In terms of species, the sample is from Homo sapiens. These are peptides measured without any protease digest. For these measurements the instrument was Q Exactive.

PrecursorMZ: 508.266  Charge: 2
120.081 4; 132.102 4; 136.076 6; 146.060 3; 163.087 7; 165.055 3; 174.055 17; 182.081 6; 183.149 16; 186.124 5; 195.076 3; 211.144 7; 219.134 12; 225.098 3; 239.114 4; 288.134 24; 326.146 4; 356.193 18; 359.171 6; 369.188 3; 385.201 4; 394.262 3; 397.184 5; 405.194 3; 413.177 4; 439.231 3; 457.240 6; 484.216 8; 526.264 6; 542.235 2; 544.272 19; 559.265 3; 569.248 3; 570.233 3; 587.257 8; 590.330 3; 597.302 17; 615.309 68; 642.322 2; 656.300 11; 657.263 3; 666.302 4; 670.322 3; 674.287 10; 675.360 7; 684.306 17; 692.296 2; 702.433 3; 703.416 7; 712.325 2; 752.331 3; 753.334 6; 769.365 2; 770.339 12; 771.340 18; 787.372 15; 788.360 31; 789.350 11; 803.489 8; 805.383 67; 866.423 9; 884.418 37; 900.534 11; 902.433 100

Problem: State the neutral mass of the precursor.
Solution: 1014.517 Da. Working: subtract the proton mass 1.00728 from the m/z, then multiply by 2.

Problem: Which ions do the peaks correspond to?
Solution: 120.081 = immonium F, 132.102 = y1, 183.149 = a2, 211.144 = b2, 326.146 = internal-GGNP, 359.171 = internal-PGGF, 457.240 = y5, 526.264 = y6-H2O, 544.272 = y6, 769.365 = b9-H2O, 770.339 = b9-NH3, 787.372 = b9, 788.360 = y9-NH3, 805.383 = y9, 884.418 = b10, 902.433 = y10

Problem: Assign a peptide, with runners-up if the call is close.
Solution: LPGGFSGGNPL
Conf.: high, 99%